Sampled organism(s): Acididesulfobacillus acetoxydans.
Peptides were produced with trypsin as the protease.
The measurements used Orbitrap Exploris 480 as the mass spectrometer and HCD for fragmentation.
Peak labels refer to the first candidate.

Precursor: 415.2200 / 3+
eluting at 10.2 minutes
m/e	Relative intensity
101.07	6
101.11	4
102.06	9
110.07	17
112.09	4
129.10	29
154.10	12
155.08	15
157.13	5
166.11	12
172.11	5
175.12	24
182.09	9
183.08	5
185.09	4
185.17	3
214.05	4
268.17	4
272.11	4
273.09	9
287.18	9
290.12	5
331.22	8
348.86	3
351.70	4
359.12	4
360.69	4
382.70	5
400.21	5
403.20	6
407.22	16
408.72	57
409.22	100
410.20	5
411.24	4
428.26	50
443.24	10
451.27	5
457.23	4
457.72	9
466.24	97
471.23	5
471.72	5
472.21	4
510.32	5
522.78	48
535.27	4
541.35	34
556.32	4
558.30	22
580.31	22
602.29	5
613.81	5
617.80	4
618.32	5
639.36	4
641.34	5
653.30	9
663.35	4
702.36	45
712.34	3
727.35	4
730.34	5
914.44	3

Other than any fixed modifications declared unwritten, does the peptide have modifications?
Nope.

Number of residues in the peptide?
Number of residues: 10.

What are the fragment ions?
101.07 is a1, 102.06 is immonium E, 112.09 is immonium R-17, 166.11 is y2^2+, 172.11 is a2, 175.12 is y1, 182.09 is b2-18, 183.08 is b2-17, 287.18 is y4^2+, 331.22 is y2, 348.86 is y8^3+, 351.70 is y5^2+, 359.12 is internal DNE, 400.21 is y6-17^2+, 408.72 is y6^2+, 409.22 is prec-18^3+, 410.20 is b4-18, 443.24 is y3-17, 457.23 is y7-18^2+, 457.72 is y7-17^2+, 466.24 is y7^2+, 522.78 is y8^2+, 535.27 is b9^2+, 556.32 is y4-17, 558.30 is y9^2+, 914.44 is y7-17

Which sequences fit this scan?
QAIDNEIERR
Reliability: 99%